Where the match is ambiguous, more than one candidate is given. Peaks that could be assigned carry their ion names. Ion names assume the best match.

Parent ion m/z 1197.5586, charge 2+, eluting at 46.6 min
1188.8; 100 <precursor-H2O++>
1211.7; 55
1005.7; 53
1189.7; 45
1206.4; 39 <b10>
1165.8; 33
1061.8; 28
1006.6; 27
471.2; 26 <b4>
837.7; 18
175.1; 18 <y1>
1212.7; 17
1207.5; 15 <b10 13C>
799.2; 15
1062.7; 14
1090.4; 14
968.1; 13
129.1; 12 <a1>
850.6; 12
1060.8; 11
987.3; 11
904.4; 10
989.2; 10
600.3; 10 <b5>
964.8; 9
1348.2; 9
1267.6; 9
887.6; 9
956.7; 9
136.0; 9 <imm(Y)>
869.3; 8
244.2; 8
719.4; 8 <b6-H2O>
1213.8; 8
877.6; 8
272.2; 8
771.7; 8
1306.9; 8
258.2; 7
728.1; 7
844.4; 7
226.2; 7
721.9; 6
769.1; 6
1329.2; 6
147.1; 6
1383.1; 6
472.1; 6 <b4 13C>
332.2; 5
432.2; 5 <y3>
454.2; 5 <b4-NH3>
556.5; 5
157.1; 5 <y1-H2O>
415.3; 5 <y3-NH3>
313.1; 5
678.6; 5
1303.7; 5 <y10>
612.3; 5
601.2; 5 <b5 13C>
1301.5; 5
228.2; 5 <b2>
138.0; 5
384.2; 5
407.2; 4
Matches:
  RAQDEHPQEDGYYFLLQER: confident
Modified residues: none; Formula: C105H152N30O35; Calculated monoisotopic mass: 2393.1036 Da; Precursor error: -0.4 ppm; From protein: Unconventional myosin-IXb (Myo9b, Q9QY06); Protein positions: 94-112; Protein's organism: Mus musculus

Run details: Sample: Mus musculus. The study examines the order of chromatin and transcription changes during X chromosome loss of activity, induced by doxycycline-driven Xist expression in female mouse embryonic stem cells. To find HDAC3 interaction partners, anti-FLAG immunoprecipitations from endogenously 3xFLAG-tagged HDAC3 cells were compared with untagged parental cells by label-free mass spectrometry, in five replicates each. Sample conditions: strain: TX1072 female embryonic stem cell line or derived clone; material: embryonic stem cell nuclear extract; extract: anti-FLAG immunoprecipitation, on-bead digest. Proteolysis: trypsin. Setup: Orbitrap Fusion, HCD. Fragments were measured at unit resolution, so match them within 0.5 m/z.